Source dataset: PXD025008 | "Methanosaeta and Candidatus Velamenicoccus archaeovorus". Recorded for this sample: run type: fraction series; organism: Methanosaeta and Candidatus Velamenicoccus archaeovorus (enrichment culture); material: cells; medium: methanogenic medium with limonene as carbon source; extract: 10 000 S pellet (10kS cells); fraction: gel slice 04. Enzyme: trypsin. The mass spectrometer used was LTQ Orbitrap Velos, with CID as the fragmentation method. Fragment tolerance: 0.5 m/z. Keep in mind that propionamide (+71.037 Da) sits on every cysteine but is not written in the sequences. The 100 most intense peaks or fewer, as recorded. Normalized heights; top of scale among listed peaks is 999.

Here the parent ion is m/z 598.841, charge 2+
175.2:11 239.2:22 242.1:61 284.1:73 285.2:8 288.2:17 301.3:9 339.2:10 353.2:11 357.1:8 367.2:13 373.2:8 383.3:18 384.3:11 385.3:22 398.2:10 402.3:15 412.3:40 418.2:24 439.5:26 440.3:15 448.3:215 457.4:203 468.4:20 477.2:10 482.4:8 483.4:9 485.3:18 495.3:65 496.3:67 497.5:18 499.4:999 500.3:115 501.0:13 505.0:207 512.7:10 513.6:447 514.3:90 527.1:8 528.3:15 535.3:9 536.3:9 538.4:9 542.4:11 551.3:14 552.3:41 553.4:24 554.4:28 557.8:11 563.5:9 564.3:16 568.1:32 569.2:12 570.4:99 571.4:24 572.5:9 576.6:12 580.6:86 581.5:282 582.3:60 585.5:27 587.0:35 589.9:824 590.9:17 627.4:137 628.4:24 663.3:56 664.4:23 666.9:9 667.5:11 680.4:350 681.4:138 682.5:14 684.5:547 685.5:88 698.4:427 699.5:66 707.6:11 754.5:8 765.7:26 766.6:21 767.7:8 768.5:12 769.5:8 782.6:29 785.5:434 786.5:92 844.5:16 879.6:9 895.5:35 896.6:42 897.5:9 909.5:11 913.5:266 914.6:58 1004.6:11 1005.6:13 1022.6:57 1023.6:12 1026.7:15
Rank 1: DAPTKGKPNLR, very weak or DAPTKGKNPLR, very weak
The order of two neighbouring residues is in doubt.
Annotation, taking the likeliest candidate: y4 499.4, y5 627.4, y6 684.5, y8 913.5, y8^2 457.4, b3 284.1, b6 570.4, b7 698.4, b10 1022.6, y8-H2O 895.5, y8-NH3 896.6, y8-H2O^2 448.3, b5-H2O 495.3, b5-NH3 496.3, b6-H2O 552.3, b7-H2O 680.4, prec-H2O^2 589.9, b5-NH3 13C 497.5, y4 13C 500.3, b6 13C 571.4, y5 13C 628.4, y6 13C 685.5, b7 13C 699.5, y8-NH3 13C 897.5, y8 13C 914.6, b10 13C 1023.6